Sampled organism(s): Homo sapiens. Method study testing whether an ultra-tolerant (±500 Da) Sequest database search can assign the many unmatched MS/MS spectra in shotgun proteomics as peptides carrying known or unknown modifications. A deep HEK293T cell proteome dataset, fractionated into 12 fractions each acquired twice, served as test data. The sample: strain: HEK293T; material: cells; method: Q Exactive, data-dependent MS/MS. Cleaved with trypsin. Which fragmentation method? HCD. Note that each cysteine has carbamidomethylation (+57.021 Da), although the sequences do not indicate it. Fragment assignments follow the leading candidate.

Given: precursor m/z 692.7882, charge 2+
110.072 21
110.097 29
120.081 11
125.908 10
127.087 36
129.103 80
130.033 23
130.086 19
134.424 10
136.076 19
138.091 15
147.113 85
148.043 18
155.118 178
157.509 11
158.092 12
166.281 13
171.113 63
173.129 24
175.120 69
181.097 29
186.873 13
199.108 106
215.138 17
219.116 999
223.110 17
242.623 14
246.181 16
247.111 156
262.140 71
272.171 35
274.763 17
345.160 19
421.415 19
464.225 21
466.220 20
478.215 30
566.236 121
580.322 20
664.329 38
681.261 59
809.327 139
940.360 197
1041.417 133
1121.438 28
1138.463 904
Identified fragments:
- y1 +R, 175.120
- y5, 566.236
- y6 +D, 681.261
- y7 +Q, 809.327
- y8 +M, 940.360
- y9 +T, 1041.417
- y10 +P, 1138.463
- b2 +M[+15.9949]V, 247.111
- y1-NH3, 158.092
- y10-NH3, 1121.438
- a2, 219.116
- int. PT-CO, 171.113
- int. PT-H2O, 181.097
- int. PT, 199.108
Plausible peptides:
* M[+15.9949]VPTMQDCSGSR [confident, 99%]
PTMs: oxidation on M1
Chemical formula: C52H89N17O21S3
Calculated monoisotopic mass: 1383.5581 Da
Precursor mass error: +2.7 ppm
Explained intensity: 76%
Cleavages seen: 7 of 11
Observed mass: 1383.562 Da
Order taken from the database: M1-V2, C8-S11